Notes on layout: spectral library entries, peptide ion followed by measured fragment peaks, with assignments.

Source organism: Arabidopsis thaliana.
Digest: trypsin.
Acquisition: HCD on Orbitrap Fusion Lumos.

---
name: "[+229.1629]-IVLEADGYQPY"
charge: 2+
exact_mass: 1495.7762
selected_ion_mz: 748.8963
mz_array: [119.69,120.08,133.83,136.07,136.08,152.98,157.36,162.21,169.13,175.12,175.36,178.30,178.31,181.10,182.08,187.40,189.74,193.10,197.13,200.01,209.09,230.17,252.05,259.37,266.15,279.13,301.24,315.26,343.25,376.28,389.18,408.72,410.17,442.32,443.74,486.58,489.36,500.28,522.86,555.41,589.39,614.37,656.46,684.45,692.39,713.44,755.49,772.51,816.42,828.43,842.48,870.52,926.54,927.54,943.54,971.53,1044.06,1044.58,1045.55,1062.60,1084.62,1090.60,1107.62,1218.66]
intensity_array: [2,3,2,2,37,2,2,2,3,4,2,2,49,5,10,2,2,5,4,2,5,23,2,2,3,100,5,4,20,15,7,3,3,22,8,2,6,2,3,22,3,3,3,37,3,3,13,3,3,3,5,36,5,59,3,17,4,7,5,23,6,21,11,15]
assignment: [null,null,null,null,"imm. Y",null,null,null,null,null,null,null,null,null,"y1",null,null,null,null,null,null,"whole tag",null,null,null,"y2",null,"a1","b1",null,"y3-H2O",null,null,"b2",null,null,null,null,null,"b3",null,null,"a4","b4",null,null,"b5",null,null,null,null,"b6",null,"b7",null,null,null,null,null,"a8",null,"b8",null,"b9"]
Assignment confidence: 0.99

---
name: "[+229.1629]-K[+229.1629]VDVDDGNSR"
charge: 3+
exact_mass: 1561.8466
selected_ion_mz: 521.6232
mz_array: [110.07,136.08,138.06,148.64,148.65,149.05,158.09,167.06,168.07,175.12,178.31,204.09,223.06,230.17,248.18,280.22,281.05,283.05,294.22,299.06,301.06,329.76,344.98,346.97,361.03,376.28,401.27,416.79,417.04,427.27,433.22,458.31,477.32,481.80,488.32,489.32,495.80,499.77,508.31,515.62,515.95,518.33,548.24,565.83,594.34,619.87,644.40,651.36,651.86,661.29,691.34,694.87,702.87,703.37,762.34,832.57,877.37,883.47,884.47,885.48,973.52,976.44,1035.65,1248.60]
intensity_array: [18,10,26,10,11,13,10,13,8,22,19,11,6,56,10,11,9,9,10,39,40,10,7,17,8,12,63,10,11,12,41,11,7,12,9,27,25,7,29,9,13,100,26,29,15,11,7,9,9,12,7,10,19,47,25,7,8,9,19,19,7,7,16,9]
assignment: [null,null,null,null,null,null,"y1-NH3",null,null,"y1",null,null,null,"whole tag",null,null,null,null,"b1(2+)",null,null,null,null,null,null,null,"b3(2+)",null,null,null,"y4",null,null,null,null,null,null,null,"b5(2+)","parent-H2O(3+)","parent-NH3(3+)",null,"y5","b6(2+)","b7(2+)",null,null,"b8(2+)","b8(2+) iso1",null,null,null,null,null,"y7",null,"y8",null,null,null,null,"y9",null,null]
Assignment confidence: 0.99